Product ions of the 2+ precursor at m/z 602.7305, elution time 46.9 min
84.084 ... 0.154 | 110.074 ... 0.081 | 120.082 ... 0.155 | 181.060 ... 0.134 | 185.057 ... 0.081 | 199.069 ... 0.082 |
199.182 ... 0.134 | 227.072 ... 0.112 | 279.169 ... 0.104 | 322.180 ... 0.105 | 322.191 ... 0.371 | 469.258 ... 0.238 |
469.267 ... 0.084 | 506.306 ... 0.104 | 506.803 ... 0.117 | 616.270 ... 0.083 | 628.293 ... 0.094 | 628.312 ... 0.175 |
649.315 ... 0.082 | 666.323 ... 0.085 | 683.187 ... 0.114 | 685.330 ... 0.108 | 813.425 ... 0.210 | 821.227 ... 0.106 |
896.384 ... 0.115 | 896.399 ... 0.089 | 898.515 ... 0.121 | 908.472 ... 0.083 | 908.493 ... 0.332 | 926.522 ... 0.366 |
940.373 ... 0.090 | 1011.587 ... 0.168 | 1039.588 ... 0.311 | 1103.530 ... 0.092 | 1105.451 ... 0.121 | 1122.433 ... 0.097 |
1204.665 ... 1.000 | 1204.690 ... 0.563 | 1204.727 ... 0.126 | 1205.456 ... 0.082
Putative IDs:
1. EDDDNM(+15.99)FRF - 0.90
Modified residues: oxidation on M6 | Molecular formula: C50H69N13O20S | Monoisotopic mass: 1203.4503 Da | Precursor error: -3.2 ppm | Share of listed intensity explained: 16% | Bond coverage: 3 of 8 | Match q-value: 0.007 | Precursor neutral mass: 1203.446 Da
Assignments:
322.19 → y2 +RF
469.26 → y3 +F
616.27 → y4 +M(+15.99)
896.38 → y7-64
227.07 → b2-18
120.08 → imm. F

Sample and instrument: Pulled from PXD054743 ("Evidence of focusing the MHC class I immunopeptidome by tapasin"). Biological source: Homo sapiens. The study asks whether the peptide-editing chaperone tapasin focuses the MHC class I peptide repertoire toward high-affinity ligands. MHC class I peptides were eluted from 721.220 cells engineered to express tapasin and one of three closely related allomorphs: HLA-B*44:02 (tapasin dependent), HLA-B*44:05 (tapasin independent) or HLA-B*44:05 W147A (tapasin dependent). The peptides of each line were fractionated into pools and analysed by mass spectrometry. The peptides went into the measurement without being digested by a protease. For these measurements the instrument was TripleTOF 5600.